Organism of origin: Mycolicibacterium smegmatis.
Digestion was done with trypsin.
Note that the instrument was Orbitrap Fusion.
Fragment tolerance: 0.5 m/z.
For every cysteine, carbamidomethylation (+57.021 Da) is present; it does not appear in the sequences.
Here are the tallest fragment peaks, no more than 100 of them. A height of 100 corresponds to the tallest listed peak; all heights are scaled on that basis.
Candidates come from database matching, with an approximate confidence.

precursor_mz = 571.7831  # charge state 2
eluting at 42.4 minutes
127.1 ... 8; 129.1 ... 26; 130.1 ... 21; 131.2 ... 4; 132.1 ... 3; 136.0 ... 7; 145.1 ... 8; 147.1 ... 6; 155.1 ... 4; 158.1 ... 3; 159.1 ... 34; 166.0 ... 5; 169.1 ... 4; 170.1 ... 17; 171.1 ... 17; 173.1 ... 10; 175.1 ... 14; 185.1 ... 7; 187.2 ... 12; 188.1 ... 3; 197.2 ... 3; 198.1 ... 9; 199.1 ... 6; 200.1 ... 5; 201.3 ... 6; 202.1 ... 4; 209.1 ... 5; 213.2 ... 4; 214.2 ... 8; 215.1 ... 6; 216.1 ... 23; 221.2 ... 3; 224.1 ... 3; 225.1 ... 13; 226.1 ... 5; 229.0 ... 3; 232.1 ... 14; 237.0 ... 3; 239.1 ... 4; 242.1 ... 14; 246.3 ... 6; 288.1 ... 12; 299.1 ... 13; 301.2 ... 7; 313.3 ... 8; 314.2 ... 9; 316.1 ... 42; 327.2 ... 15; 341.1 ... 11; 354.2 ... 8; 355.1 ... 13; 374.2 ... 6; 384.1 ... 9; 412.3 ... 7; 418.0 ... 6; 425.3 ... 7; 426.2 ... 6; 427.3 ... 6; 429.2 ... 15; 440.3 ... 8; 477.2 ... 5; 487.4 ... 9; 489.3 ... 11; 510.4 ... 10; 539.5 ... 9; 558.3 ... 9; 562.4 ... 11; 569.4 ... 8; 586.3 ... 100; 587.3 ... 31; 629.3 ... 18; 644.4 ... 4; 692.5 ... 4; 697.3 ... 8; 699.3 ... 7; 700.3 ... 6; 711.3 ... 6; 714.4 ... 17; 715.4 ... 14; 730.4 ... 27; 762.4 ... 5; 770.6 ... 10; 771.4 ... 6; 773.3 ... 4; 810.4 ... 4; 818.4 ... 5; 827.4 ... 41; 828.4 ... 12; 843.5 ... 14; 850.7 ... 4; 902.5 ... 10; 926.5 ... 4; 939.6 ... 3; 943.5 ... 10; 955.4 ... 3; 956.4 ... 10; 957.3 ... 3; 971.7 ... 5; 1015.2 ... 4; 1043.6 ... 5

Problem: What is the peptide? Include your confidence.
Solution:
#1 WELQPAGEGR (0.99)

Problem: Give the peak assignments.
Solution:
586.3 → y6
316.1 → b2
827.4 → y8
587.3 → y6 iso1
714.4 → y7
429.2 → b3
175.1 → y1
232.1 → y2
288.1 → a2
828.4 → y8 iso1
489.3 → y5
956.4 → y9
214.2 → y2-H2O
810.4 → y8-NH3
158.1 → y1-NH3
957.3 → y9 iso1

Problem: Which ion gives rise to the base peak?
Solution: At m/z 586.3: y6, corresponding to the last 6 residues (PAGEGR), charge 1+.

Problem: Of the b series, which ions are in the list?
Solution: b2 and b3.

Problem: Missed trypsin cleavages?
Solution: The peptide contains none.